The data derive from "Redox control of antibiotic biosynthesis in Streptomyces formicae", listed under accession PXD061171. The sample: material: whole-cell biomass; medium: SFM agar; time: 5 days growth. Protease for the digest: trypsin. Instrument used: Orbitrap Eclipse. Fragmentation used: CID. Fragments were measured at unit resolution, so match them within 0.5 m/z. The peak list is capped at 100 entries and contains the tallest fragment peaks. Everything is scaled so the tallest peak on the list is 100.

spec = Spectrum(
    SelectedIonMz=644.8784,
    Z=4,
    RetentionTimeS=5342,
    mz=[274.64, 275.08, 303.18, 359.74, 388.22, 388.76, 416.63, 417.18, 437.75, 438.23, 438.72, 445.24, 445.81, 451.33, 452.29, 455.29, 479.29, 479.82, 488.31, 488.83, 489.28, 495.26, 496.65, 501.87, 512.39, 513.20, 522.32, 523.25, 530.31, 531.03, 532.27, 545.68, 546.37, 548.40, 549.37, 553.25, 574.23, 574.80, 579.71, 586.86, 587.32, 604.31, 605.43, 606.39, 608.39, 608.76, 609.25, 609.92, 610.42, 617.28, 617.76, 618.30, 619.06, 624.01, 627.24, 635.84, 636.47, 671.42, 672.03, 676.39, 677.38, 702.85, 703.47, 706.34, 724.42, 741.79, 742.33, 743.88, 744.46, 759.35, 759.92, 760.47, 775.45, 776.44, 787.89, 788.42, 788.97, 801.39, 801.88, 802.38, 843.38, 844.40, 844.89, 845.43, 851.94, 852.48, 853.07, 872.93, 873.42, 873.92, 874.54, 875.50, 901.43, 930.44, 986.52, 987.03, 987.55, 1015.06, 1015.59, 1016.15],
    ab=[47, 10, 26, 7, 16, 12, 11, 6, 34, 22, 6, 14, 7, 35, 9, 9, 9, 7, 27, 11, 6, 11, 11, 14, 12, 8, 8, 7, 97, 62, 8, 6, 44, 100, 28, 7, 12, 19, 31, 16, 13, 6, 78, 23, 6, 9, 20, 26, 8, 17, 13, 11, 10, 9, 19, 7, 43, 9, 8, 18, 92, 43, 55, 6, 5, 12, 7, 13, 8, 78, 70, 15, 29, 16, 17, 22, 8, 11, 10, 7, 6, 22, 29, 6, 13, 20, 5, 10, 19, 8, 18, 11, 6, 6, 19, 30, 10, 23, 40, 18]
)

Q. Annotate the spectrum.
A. 451.33 -> y1, 548.40 -> y2, 605.43 -> y3, 359.74 -> y4++, 636.47 -> y10++, 672.03 -> y11++, 743.88 -> y13++, 801.39 -> y14++, 852.48 -> y15++, 676.39 -> b4, 775.45 -> b5, 617.76 -> b10++, 702.85 -> b12++, 759.35 -> b13++, 787.89 -> b14++, 872.93 -> b16++, 1015.06 -> b19++, 530.31 -> y8++ or y2-H2O, 587.32 -> b3-H2O or y3-H2O, 986.52 -> y18++ or b18++, 452.29 -> y1 isotope, 549.37 -> y2 isotope, 606.39 -> y3 isotope, 776.44 -> b5 isotope

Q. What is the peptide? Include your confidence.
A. (tmtpro)-NSVAVVTDGSAVLGLGNIGPK(tmtpro)
ID confidence: confident, 99%

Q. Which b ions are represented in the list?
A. b4, b5, b10, b12, b13, b14, b16 and b19.

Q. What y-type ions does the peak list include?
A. y1, y2, y3, y4, y10, y11, y13, y14 and y15.

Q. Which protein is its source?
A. NAD-dependent malic enzyme (J4032_31740, A0ABY3X089), residues 140 to 160 (shared; other genes: 1).

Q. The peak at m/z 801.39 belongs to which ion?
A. The peak at m/z 801.39 belongs to y14++, i.e. the last 14 residues (DGSAVLGLGNIGPK), charge 2+.